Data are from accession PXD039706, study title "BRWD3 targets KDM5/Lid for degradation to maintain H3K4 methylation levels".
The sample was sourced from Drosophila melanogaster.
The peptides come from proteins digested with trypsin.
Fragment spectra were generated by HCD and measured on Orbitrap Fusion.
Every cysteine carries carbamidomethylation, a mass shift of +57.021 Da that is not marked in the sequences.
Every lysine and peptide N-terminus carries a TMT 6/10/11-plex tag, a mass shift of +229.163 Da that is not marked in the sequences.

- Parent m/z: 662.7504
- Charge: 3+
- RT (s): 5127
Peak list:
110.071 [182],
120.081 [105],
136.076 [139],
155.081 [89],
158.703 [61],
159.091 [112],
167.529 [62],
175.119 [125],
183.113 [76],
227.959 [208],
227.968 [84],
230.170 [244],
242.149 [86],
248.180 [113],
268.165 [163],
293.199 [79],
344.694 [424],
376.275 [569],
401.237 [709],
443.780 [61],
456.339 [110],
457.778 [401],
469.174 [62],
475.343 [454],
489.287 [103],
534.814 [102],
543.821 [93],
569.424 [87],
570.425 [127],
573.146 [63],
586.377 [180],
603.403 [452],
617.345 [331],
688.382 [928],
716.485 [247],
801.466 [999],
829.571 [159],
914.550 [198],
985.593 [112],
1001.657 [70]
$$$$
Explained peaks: 376.275 = y1 | 475.343 = y2 | 603.403 = y3 | 716.485 = y4 | 829.571 = y5 | 1001.657 = y7 | 489.287 = b3 | 617.345 = b4 | 688.382 = b5 | 801.466 = b6 | 914.550 = b7 | 985.593 = b8 | 586.377 = y3-NH3 | 242.149 = internal IQ | 230.170 = tag ion
Peptide call: TTGQALLATALIQVK, near certain, 99%
Modified residues: only the fixed ones | Elemental formula: C84[13C]8H162N20[15N]2O25 | Mass error: +0.2 ppm | Cleavages seen: 11 of 14 | Observed mass: 1985.229 Da | Residues the ladder does not order: T1-G3, T9-A10